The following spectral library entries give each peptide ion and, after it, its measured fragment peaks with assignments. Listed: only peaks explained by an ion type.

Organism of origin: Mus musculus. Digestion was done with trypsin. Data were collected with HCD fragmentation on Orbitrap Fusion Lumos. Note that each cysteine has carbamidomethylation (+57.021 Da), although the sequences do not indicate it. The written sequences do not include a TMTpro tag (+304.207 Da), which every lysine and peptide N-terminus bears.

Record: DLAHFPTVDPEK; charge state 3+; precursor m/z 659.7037
> 110.071 (rel. 45.07) imm H
> 120.081 (rel. 12.57) imm F
> 171.113 (rel. 7.04) PT-CO internal
> 181.097 (rel. 7.82) PT-H2O internal
> 199.108 (rel. 12.83) PT internal
> 305.214 (rel. 8.15) tag ion
> 339.212 (rel. 8.95) y3++
> 371.215 (rel. 56.49) b4++
> 413.204 (rel. 22.29) PTVD internal
> 420.241 (rel. 12.27) b1
> 444.749 (rel. 12.61) b5++
> 451.320 (rel. 41.92) y1
> 533.326 (rel. 15.59) b2
> 534.795 (rel. 7.12) b7-H2O++
> 545.309 (rel. 4.49) y7++
> 562.353 (rel. 9.81) y2-H2O
> 576.368 (rel. 5.52) a3
> 580.363 (rel. 9.50) y2
> 604.363 (rel. 88.72) b3
> 650.846 (rel. 7.72) b9++
> 677.416 (rel. 100.00) y3
> 713.428 (rel. 16.49) a4
> 741.423 (rel. 44.82) b4
> 792.443 (rel. 19.49) y4
> 860.497 (rel. 11.27) a5
> 888.491 (rel. 18.77) b5
> 891.513 (rel. 5.62) y5
> 992.563 (rel. 5.45) y6
> 1089.612 (rel. 14.65) y7
Posterior probability: 99%

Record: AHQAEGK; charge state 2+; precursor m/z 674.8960
> 110.071 (rel. 7.66) imm H
> 266.125 (rel. 9.94) HQ internal
> 305.215 (rel. 30.02) tag ion
> 337.162 (rel. 4.15) HQA internal
> 348.257 (rel. 29.43) a1
> 376.252 (rel. 100.00) b1
> 409.739 (rel. 3.88) y5-H2O++
> 451.320 (rel. 18.27) y1
> 466.202 (rel. 7.09) HQAE internal
> 485.316 (rel. 28.96) a2
> 487.273 (rel. 21.22) y6++
> 508.342 (rel. 76.56) y2
> 513.311 (rel. 71.90) b2
> 613.374 (rel. 17.61) a3
> 619.376 (rel. 5.81) y3-H2O
> 637.385 (rel. 49.29) y3
> 641.370 (rel. 75.65) b3
> 665.890 (rel. 15.35) precursor-H2O++
> 666.384 (rel. 20.14) precursor-NH3++
> 684.413 (rel. 3.99) a4
> 708.422 (rel. 86.59) y4
> 712.407 (rel. 43.51) b4
> 813.459 (rel. 6.16) a5
> 818.477 (rel. 11.20) y5-H2O
> 819.457 (rel. 25.04) y5-NH3
> 836.481 (rel. 51.87) y5
> 841.450 (rel. 58.08) b5
> 898.470 (rel. 15.07) b6
> 973.540 (rel. 73.36) y6
Posterior probability: 99%

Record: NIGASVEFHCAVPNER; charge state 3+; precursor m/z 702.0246
> 110.071 (rel. 35.77) imm H
> 120.081 (rel. 5.11) imm F
> 175.119 (rel. 26.46) y1
> 212.103 (rel. 5.38) PN internal
> 232.075 (rel. 3.80) CA internal
> 257.140 (rel. 4.70) FH-CO internal
> 285.135 (rel. 10.40) FH internal
> 298.097 (rel. 6.60) HC internal
> 341.146 (rel. 5.90) PNE internal
> 401.179 (rel. 4.37) y3-NH3
> 418.205 (rel. 3.79) y3
> 468.203 (rel. 5.71) HCAV internal
> 491.730 (rel. 21.02) y8++
> 498.231 (rel. 27.03) y4-NH3
> 515.258 (rel. 76.86) y4
> 565.263 (rel. 3.79) y9++
> 614.326 (rel. 22.05) y5
> 630.339 (rel. 9.58) b9++
> 685.364 (rel. 53.08) y6
> 696.355 (rel. 9.28) precursor-NH3+++
> 710.357 (rel. 7.28) b10++
> 745.874 (rel. 6.03) b11++
> 795.408 (rel. 3.75) b12++
> 828.368 (rel. 5.47) y7-NH3
> 845.394 (rel. 100.00) y7
> 846.500 (rel. 4.10) b6
> 947.549 (rel. 3.53) a7
> 975.548 (rel. 16.66) b7
> 982.454 (rel. 38.99) y8
> 1094.618 (rel. 5.05) a8
> 1122.613 (rel. 11.12) b8
> 1129.521 (rel. 24.34) y9
> 1258.565 (rel. 15.00) y10
> 1357.633 (rel. 4.91) y11
> 1554.711 (rel. 4.67) y14-H2O
Posterior probability: 99%